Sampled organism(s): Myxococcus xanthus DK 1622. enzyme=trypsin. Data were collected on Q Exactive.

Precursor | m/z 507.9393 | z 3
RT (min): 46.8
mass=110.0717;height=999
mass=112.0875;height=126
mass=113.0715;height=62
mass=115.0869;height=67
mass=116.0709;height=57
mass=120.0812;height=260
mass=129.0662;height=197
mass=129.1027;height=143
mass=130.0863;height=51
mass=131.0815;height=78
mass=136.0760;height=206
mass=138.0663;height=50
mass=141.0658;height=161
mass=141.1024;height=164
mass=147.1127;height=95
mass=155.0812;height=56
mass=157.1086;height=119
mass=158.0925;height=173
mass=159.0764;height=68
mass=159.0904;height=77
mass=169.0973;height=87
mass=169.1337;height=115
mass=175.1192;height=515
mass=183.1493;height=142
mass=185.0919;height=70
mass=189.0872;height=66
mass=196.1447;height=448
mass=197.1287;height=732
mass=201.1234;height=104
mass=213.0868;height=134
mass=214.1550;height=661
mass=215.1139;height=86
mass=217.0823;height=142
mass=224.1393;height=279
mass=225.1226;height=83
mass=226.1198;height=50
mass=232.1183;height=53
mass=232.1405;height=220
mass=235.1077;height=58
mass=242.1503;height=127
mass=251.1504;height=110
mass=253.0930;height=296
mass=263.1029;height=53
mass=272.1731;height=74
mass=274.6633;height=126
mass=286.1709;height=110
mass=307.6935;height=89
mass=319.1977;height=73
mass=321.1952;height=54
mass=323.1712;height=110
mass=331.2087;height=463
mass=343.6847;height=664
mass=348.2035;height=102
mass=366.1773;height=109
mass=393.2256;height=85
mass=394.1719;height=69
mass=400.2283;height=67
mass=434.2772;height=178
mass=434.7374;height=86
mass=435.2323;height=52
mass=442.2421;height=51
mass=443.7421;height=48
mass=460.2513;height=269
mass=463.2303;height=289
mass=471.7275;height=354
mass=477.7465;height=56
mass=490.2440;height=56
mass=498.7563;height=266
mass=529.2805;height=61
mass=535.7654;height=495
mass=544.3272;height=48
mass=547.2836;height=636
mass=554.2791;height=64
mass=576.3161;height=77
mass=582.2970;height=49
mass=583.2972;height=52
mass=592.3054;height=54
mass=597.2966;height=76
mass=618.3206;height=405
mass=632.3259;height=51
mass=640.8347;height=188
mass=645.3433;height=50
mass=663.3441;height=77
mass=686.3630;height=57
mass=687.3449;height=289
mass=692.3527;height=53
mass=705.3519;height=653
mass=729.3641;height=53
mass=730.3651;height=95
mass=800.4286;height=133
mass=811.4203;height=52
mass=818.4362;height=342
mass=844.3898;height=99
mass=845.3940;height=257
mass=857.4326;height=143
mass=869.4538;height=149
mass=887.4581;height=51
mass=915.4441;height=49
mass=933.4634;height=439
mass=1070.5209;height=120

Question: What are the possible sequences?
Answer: QLPLHDLSASEVGR - 0.99

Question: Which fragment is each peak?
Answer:
110.0717,Imm-H
112.0875,Imm-R-NH3
131.0815,internal SA-CO
141.0658,internal SA-H2O
157.1086,y1-H2O
158.0925,y1-NH3
159.0764,internal SA
175.1192,y1
189.0872,internal SE-CO
201.1234,internal LS
214.1550,a2
215.1139,y2-NH3
217.0823,internal SE
224.1393,b2-H2O
225.1226,b2-NH3
232.1405,y2
242.1503,b2
251.1504,internal LH
253.0930,internal HD
286.1709,b5-H2O^2+
321.1952,b3-H2O
331.2087,y3
343.6847,b6-H2O^2+
348.2035,internal PLH
366.1773,internal LHD
400.2283,b7-H2O^2+
434.2772,b4-H2O
442.2421,y4-H2O
443.7421,b8-H2O^2+
460.2513,y4
463.2303,internal PLHD
535.7654,y10^2+
547.2836,y5
576.3161,internal PLHDL
583.2972,y11-H2O^2+
592.3054,y11^2+
618.3206,y6
632.3259,y12-NH3^2+
640.8347,y12^2+
663.3441,internal PLHDLS
686.3630,b6-H2O
687.3449,b6-NH3
705.3519,y7
800.4286,b7-NH3
818.4362,y8
887.4581,b8-NH3
933.4634,y9
1070.5209,y10

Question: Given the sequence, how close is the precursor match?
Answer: The error is +0.9 ppm, given a calculated m/z of 507.9388.

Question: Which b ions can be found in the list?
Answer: b2.

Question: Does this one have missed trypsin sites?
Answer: The peptide contains none.

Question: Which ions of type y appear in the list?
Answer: y1, y2, y3, y4, y5, y6, y7, y8, y9, y10, y11 and y12.